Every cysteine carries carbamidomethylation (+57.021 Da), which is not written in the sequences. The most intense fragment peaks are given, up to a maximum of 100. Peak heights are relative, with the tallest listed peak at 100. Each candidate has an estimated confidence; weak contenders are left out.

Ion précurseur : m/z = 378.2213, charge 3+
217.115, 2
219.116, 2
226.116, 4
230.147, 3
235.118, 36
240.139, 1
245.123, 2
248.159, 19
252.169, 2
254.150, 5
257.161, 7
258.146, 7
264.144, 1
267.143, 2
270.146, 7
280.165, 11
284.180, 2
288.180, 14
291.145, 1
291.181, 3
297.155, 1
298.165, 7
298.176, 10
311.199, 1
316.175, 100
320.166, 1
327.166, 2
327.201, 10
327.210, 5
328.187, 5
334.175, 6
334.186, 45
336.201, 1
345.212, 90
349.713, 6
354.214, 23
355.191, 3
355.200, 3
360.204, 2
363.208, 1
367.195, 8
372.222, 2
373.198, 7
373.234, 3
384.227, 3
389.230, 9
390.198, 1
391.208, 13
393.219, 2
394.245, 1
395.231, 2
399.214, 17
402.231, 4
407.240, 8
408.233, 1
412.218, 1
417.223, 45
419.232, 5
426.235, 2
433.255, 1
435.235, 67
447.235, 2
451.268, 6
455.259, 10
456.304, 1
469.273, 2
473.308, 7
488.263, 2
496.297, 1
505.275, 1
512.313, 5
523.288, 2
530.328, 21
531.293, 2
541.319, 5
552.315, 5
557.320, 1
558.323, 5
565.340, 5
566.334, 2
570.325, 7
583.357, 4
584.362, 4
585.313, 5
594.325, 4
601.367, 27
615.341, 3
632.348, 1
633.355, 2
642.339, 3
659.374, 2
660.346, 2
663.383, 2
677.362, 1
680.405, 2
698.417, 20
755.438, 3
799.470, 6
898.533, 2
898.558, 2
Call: HPVTPAGKPTK 99%
Mods: none
Elemental formula: C51H85N15O14
Precursor error: +1.8 ppm
Share of listed intensity explained: 73%
Cleavages seen: 8 of 10
Precursor neutral mass: 1131.642 Da
Residues the ladder does not order: H1-P2, T10-K11
Fragment ions: y2 = 248.159 | y3 = 345.212 | y4 = 473.308 | y5 = 530.328 | y6 = 601.367 | y7 = 698.417 | y7++ = 349.713 | y8 = 799.470 | y9 = 898.533 | b2 = 235.118 | b3 = 334.186 | b4 = 435.235 | b7 = 660.346 | y2-H2O = 230.147 | y3-H2O = 327.201 | y3-NH3 = 328.187 | y5-H2O = 512.313 | y6-H2O = 583.357 | y7-H2O = 680.405 | b3-H2O = 316.175 | b4-H2O = 417.223 | b6-H2O = 585.313 | b7-H2O = 642.339 | a4 = 407.240 | a7 = 632.348 | internal-PAG = 226.116 | internal-AGK = 257.161 | internal-TPA = 270.146 | internal-PVT-H2O = 280.165 | internal-PVT = 298.176 | internal-TPAG = 327.166 | internal-PAGK = 354.214 | internal-PVTP = 395.231 | internal-PAGKP = 451.268 | internal-PVTPAG = 523.288 | internal-PAGKPT = 552.315

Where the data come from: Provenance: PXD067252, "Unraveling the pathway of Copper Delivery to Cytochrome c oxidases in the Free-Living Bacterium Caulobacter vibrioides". Source organism: Caulobacter vibrioides NA1000. Proteolysis was carried out with trypsin. Instrument used: timsTOF Pro.